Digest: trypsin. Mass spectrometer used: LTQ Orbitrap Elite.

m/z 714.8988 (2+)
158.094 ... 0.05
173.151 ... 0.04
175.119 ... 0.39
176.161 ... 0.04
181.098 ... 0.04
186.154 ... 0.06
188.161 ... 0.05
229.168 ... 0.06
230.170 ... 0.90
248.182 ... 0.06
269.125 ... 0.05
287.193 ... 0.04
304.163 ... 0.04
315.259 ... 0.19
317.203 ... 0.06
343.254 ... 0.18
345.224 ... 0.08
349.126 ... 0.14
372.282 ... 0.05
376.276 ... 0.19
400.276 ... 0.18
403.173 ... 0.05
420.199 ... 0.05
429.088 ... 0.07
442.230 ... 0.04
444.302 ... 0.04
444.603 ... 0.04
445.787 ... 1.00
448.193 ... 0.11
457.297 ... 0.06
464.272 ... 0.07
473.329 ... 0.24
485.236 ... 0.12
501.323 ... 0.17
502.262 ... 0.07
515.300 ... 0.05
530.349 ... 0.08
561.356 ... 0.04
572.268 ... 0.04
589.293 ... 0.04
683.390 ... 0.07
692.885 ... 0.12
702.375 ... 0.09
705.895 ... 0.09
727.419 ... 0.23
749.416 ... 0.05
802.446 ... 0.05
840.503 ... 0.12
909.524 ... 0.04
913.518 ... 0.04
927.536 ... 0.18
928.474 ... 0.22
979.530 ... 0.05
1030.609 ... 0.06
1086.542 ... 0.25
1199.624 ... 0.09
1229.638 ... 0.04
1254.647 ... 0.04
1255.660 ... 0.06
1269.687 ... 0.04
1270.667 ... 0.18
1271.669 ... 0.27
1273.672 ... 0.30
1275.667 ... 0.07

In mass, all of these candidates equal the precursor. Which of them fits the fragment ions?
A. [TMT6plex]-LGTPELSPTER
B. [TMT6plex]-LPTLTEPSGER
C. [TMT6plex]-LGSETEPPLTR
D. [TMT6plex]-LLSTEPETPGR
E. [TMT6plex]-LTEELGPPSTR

The answer is A, [TMT6plex]-LGTPELSPTER. How many b and y ions does each candidate match? 13 for A, 4 for B, 4 for C, 3 for D and 6 for E.

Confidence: near certain, 99%
Ion assignments:
y1-NH3: 158.094
y1: 175.119
whole tag: 230.170
y2: 304.163
a1: 315.259
b1: 343.254
a2: 372.282
b2: 400.276
a3: 473.329
y4-NH3: 485.236
b3: 501.323
y4: 502.262
y5-NH3: 572.268
y5: 589.293
y6: 702.375
p-H2O(2+): 705.895
b5: 727.419
b6: 840.503
b7-H2O: 909.524
b7: 927.536
y8: 928.474
y10: 1086.542